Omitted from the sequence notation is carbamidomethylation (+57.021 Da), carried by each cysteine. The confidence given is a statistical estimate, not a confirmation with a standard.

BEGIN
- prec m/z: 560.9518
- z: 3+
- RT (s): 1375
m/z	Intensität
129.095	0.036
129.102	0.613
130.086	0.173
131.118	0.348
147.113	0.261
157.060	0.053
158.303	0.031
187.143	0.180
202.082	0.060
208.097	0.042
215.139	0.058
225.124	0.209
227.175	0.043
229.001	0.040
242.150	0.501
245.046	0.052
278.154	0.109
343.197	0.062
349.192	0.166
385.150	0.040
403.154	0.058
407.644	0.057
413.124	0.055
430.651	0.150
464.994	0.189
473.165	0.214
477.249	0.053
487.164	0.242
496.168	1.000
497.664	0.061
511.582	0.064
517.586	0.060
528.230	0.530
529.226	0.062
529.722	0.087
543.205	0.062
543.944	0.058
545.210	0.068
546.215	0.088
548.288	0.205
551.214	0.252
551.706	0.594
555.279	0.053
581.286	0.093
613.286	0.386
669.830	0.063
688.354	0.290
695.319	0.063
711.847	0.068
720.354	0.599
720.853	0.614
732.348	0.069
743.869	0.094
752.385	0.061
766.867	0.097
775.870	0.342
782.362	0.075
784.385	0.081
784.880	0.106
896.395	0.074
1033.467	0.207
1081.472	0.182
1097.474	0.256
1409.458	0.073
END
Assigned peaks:
y(1) +K: 147.113
y(2) +M: 278.154
y(3) +A: 349.192
y(4) +Q: 477.249
y(5) +A: 548.288
y(6) +M(ox): 695.319
y(7) +S: 782.362
y(8) +N: 896.395
y(10) +SN: 1097.474
y(11)(2+) +K: 613.286
y(12)(2+) +L: 669.830
y(13)(2+) +T: 720.354
y(14)(2+) +Q: 784.385
b(2) +IQ: 242.150
b(3) +T: 343.197
y(1)-H2O: 129.102
y(1)-NH3: 130.086
y(10)-CH4SO: 1033.467
y(11)-CH4SO(2+): 581.286
y(13)-CH4SO(2+): 688.354
y(13)-NH3(2+): 711.847
y(14)-CH4SO(2+): 752.385
y(14)-NH3(2+): 775.870
b(2)-NH3: 225.124
precursor-NH3(3+): 555.279
y(13)(2+) iso1: 720.853
y(14)(2+) iso1: 784.880
Suggested sequence: IQTLKSNNSM(ox)AQAMK (confident, 99%)
Chemical formula: C68H121N21O24S2
Theoretical neutral mass: 1679.8335 Da
Protein: Charged multivesicular body protein 2a (CHMP2A, O43633)
Position in protein: 90-104
Observed mass: 1679.834 Da
Residues the ladder does not order: S6-N7

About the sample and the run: The sample comes from Homo sapiens. The proteins underwent trypsin digestion. Precursor fragmentation: HCD.